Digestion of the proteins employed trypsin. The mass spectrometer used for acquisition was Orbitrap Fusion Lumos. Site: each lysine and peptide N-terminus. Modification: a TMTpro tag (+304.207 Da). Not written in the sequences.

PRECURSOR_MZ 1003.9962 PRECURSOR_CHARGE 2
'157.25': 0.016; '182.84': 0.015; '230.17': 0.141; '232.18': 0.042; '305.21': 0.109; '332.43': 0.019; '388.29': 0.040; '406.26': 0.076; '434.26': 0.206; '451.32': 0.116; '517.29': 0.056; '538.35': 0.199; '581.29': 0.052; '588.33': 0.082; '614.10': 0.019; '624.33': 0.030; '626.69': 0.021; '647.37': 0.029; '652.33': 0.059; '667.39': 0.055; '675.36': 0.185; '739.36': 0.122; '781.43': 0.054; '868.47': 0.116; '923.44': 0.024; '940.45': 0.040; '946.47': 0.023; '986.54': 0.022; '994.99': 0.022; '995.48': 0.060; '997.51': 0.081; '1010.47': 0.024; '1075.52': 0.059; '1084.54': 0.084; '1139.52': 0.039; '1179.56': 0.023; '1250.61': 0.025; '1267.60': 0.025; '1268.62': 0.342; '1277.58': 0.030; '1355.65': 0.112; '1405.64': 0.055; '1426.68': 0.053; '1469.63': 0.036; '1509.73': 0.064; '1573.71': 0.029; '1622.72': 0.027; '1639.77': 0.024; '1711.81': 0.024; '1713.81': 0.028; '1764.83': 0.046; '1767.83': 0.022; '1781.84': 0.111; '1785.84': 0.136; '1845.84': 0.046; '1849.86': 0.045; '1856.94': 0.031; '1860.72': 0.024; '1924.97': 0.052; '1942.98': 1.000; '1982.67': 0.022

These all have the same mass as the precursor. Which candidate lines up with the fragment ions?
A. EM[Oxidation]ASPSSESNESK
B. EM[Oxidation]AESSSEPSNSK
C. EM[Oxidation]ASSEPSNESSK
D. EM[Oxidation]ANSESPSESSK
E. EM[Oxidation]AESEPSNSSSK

EM[Oxidation]ASPSSESNESK (A). Matched fragment ions of the b and y series: 19 for A, 9 for B, 13 for C, 9 for D and 9 for E.

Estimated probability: 99%
Ions assigned: 1268.62 y9; 434.26 b1; 538.35 y2; 675.36 b4-CH4SO; 739.36 b4; 451.32 y1; 868.47 y5; 1355.65 y10; 305.21 tag ion; 1084.54 y7; 588.33 b3-CH4SO; 997.51 y6; 406.26 a1; 1509.73 y12-CH4SO; 995.48 precursor-NH3²⁺; 1075.52 b8-CH4SO; 652.33 b3; 517.29 b2-CH4SO; 667.39 y3; 1405.64 b11-CH4SO; 781.43 y4; 1426.68 y11; 581.29 b2; 1139.52 b8; 1469.63 b11; 624.33 a3; 1573.71 y12; 1250.61 y9-H2O; 923.44 b6; 1010.47 b7; 994.99 precursor-H2O²⁺